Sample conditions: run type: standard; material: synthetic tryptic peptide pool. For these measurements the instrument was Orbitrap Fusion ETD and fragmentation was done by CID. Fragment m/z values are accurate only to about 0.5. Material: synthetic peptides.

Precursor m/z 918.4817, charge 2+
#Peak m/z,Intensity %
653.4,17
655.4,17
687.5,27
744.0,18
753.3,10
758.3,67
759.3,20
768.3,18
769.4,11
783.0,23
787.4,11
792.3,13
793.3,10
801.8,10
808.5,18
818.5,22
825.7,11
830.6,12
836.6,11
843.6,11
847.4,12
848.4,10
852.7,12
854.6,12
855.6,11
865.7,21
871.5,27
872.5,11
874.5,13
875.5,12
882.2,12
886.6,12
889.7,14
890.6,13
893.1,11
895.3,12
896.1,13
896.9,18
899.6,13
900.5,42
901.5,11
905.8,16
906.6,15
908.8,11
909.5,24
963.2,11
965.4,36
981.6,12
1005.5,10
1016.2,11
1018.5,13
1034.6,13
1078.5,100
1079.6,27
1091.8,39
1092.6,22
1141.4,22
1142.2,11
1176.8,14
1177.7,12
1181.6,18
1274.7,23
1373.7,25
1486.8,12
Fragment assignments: b5 at 655.4, y7 at 758.3, y7 13C at 759.3, b6 at 818.5, y8 at 871.5, y8 13C at 872.5, precursor-H2O^2+ at 909.5, b7 at 965.4, y9 at 1018.5, b8 at 1078.5, b8 13C at 1079.6, y10 at 1181.6, b10 at 1274.7, b11 at 1373.7, b12 at 1486.8
Plausible peptides: {"RQQELYFLPVVIEDS": "99%"}
Modifications: none; Molecular formula: C84H130N20O26; Precursor error: +1.3 ppm; Cleavages seen: 7 of 14; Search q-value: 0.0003; Observed mass: 1834.949 Da; Residues the ladder does not order: R1-L5, P9-V10, E13-S15